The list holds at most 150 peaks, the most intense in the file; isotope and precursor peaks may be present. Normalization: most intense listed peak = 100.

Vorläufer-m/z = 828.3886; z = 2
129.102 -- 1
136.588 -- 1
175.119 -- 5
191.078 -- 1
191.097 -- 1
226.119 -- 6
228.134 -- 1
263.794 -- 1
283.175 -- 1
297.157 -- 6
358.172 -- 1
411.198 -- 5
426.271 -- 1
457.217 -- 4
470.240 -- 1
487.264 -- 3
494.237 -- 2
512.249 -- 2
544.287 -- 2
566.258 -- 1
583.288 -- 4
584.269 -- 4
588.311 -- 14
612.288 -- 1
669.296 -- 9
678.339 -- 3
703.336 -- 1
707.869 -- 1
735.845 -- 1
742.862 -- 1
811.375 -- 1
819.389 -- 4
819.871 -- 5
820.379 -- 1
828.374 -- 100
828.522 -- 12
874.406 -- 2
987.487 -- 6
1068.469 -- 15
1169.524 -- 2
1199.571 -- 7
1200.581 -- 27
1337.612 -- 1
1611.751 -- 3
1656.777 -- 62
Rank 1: GNERPDLGNDTPASGR (0.99)
Modifications: none
Elemental formula: C65H106N24O27
Calculated mass: 1654.7659 Da
Error: -2.0 ppm
Intensity explained: 27%
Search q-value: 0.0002
From protein: Endopeptidase (SRIMR7_30325, A0ABY3Z814)
Position in protein: 216-231
Taxon: Streptomyces rimosus
Neutral mass: 1654.763 Da
Fragment assignments: 175.119 -> y1, 411.198 -> b8-H2O^2+, 457.217 -> b4, 470.240 -> y5-NH3, 487.264 -> y5, 588.311 -> y6, 669.296 -> b6, 678.339 -> y13^2+, 703.336 -> y7, 742.862 -> y14^2+, 819.389 -> parent-H2O^2+, 819.871 -> parent-NH3^2+, 820.379 -> parent-NH3^2+ 13C, 874.406 -> y9, 987.487 -> y10, 1068.469 -> b10, 1169.524 -> b11, 1199.571 -> y12, 1337.612 -> b13

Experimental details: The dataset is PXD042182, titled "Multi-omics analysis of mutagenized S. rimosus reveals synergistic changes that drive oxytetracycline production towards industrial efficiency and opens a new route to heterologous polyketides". The sample material stems from Streptomyces rimosus subsp. rimosus. Sample conditions: material: cells. Peptides were produced with trypsin as the protease. Acquisition was done on Q Exactive HF. Charge deconvolution was applied to those fragments whose charge was readable.